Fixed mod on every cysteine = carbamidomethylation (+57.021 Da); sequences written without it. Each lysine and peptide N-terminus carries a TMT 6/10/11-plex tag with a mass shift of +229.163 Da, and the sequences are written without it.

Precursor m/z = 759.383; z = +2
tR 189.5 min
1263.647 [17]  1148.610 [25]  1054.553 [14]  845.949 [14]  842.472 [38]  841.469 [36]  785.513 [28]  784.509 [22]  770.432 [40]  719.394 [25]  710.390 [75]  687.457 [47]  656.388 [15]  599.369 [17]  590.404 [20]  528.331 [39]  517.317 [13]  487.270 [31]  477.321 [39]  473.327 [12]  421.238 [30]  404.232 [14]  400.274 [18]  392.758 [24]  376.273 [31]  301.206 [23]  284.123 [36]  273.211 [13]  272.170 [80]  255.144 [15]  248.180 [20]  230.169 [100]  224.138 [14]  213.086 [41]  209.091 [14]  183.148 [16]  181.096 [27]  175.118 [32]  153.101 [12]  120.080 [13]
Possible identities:
* SSLFGGSSLT(+79.97)PR [0.65]
* SSLFGGS(+79.97)SLTPR [0.15]
* SSLFGGSS(+79.97)LTPR [0.10]
The fragments leave the site open.
Protein match: Nephrocystin 3-like N-terminal domain-containing protein (CHLRE_03g159350v5, A0A2K3DW96); Location: 2605-2616; Protein's organism: Chlamydomonas reinhardtii
Peak assignments (best match):
* 120.080 = F immonium
* 175.118 = y1
* 230.169 = intact tag
* 255.144 = y2-NH3
* 272.170 = y2
* 404.232 = b2
* 517.317 = b3
* 710.390 = parent-H3PO4(2+)
* 1148.610 = b10-H3PO4

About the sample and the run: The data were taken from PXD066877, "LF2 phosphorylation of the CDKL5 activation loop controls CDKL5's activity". Sample organism: Chlamydomonas reinhardtii. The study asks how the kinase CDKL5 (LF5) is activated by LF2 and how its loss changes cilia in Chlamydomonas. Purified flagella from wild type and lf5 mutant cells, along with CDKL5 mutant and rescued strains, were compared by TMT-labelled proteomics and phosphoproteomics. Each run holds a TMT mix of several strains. Sample conditions: method: TMT 6-plex, Q Exactive Plus. The proteins were cleaved with trypsin. Spectra were acquired by HCD fragmentation.